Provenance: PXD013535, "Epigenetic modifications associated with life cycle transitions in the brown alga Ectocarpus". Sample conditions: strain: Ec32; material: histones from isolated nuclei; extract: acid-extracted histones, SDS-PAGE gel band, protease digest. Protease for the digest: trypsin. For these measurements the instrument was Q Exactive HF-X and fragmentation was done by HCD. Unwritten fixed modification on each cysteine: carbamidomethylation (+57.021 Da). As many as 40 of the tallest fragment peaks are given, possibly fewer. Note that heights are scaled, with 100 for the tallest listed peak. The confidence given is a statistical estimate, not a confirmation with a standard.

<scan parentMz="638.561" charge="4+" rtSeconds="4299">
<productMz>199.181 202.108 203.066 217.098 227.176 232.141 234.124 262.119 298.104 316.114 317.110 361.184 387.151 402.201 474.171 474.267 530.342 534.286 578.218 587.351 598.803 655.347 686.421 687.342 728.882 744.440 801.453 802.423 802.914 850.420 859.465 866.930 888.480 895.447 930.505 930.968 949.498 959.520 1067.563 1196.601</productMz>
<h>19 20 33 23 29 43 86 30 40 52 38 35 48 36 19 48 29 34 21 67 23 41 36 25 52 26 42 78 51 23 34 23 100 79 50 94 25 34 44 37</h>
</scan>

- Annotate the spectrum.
  530.342	y4
744.440	y6
859.465	y7
930.505	y8
1067.563	y9
534.286	y9²⁺
1196.601	y10
598.803	y10²⁺
655.347	y11²⁺
728.882	y12²⁺
802.423	y13²⁺
866.930	y14²⁺
895.447	y15²⁺
930.968	y16²⁺
262.119	b2
578.218	b6
234.124	a2
203.066	DS internal
317.110	DSGG internal

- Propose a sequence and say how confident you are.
  NFDSGGIAGEFFIEHADVDNIRK, very high, 99%